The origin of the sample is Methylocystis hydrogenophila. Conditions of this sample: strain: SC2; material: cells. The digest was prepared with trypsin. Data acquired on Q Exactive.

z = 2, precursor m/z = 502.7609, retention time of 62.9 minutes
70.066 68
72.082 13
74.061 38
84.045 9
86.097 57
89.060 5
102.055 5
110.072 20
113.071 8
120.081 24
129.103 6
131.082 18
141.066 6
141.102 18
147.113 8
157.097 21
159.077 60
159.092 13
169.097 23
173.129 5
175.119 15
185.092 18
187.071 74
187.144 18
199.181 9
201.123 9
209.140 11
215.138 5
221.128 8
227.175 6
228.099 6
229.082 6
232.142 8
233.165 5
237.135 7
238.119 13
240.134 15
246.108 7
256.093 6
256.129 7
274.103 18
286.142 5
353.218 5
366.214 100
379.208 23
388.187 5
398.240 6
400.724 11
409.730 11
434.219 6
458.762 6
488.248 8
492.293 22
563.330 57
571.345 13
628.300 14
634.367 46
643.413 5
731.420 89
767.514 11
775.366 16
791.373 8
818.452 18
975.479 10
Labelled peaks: imm P at 70.066, imm L/I at 86.097, imm F at 120.081, internal PA-CO at 141.102, internal SP-CO at 157.097, a2+ at 159.077, internal PA at 169.097, y1+ at 175.119, internal SP at 185.092, b2+ at 187.071, y2+ at 232.142, internal ASP-H2O at 238.119, internal PAA at 240.134, a3+ at 246.108, b3-H2O+ at 256.093, internal ASP at 256.129, b3+ at 274.103, internal PAAL at 353.218, y7++ at 366.214, y3+ at 379.208, y8-H2O++ at 400.724, y8++ at 409.730, y4+ at 492.293, y5+ at 563.330, y6+ at 634.367, y7+ at 731.420, y8+ at 818.452
First choice: DASPAALFGR (almost certain)
Molecular formula: C44H69N13O14; Calculated monoisotopic mass: 1003.5087 Da; Error: -1.4 ppm; Bond coverage: 8 of 9; Order taken from the database: D1-A2